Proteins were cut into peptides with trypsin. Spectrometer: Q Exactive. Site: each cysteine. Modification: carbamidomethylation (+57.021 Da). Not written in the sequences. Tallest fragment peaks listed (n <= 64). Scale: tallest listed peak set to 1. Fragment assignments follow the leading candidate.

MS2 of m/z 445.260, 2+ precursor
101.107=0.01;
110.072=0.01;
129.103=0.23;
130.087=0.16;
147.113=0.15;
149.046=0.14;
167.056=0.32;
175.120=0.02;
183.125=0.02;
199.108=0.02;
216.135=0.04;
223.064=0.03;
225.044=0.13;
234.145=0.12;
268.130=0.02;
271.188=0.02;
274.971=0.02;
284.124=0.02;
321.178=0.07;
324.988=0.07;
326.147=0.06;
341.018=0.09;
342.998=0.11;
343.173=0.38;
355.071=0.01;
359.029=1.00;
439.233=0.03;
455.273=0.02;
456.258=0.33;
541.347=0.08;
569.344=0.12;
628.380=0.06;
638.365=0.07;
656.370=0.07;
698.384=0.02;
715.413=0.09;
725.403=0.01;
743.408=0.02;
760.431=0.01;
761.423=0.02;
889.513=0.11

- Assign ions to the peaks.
  - y(1), 147.113
- y(2), 234.145
- y(3), 321.178
- b(3), 343.173
- b(4), 456.258
- b(5), 569.344
- b(6), 656.370
- b(7), 743.408
- y(1)-H2O, 129.103
- y(1)-NH3, 130.087
- y(2)-H2O, 216.135
- b(3)-NH3, 326.147
- b(4)-NH3, 439.233
- b(6)-H2O, 638.365
- b(7)-H2O, 725.403
- a(5), 541.347
- a(6), 628.380
- a(7), 715.413
- parent, 889.513
- imm K, 101.107

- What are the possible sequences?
  RADIISSK 99%

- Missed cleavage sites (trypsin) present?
  1 in total, after R1.